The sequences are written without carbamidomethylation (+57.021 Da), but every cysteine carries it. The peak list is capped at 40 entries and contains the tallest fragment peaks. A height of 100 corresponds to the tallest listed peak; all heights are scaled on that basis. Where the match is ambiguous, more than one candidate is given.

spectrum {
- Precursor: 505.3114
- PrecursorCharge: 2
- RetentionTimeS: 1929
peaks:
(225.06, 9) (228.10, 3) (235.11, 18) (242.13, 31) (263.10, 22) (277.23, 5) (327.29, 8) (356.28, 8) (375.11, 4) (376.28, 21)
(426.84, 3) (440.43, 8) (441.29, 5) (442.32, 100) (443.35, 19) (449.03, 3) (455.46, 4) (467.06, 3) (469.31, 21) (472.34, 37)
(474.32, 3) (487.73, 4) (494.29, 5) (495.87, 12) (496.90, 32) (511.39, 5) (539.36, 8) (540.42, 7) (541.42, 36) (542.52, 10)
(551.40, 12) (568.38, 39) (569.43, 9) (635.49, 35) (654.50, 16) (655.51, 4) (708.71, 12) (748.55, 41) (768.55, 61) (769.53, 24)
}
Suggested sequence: LQNLVPGLR, near certain
Modifications: none
Calculated monoisotopic mass: 1008.6080 Da
Precursor mass error: +0.2 ppm
Share of listed intensity explained: 58%
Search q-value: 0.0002
Source protein: ATP-dependent RNA helicase (Tb10.6k15.3650, Q38AQ5)
Measured neutral mass: 1008.608 Da
Residues whose order the peaks leave open: P6-R9
Assigned peaks: {"225.06": "b2-NH3", "242.13": "b2", "327.29": "y3-H2O", "356.28": "b3", "442.32": "y4", "443.35": "y4 isotope", "449.03": "y8++", "469.31": "b4", "541.42": "y5", "542.52": "y5 isotope", "551.40": "b5-NH3", "568.38": "b5", "569.43": "b5 isotope", "654.50": "y6", "655.51": "y6 isotope", "768.55": "y7", "769.53": "y7 isotope"}

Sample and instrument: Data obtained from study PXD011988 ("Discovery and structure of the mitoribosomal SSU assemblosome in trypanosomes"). organism=Trypanosoma brucei brucei TREU927. Sample conditions: strain: TREU927; material: affinity-purified mitoribosomal small subunit assembly intermediate. The peptides come from proteins digested with trypsin. For these measurements the instrument was LTQ Orbitrap Elite. The fragment scans are low resolution (about ±0.5 m/z).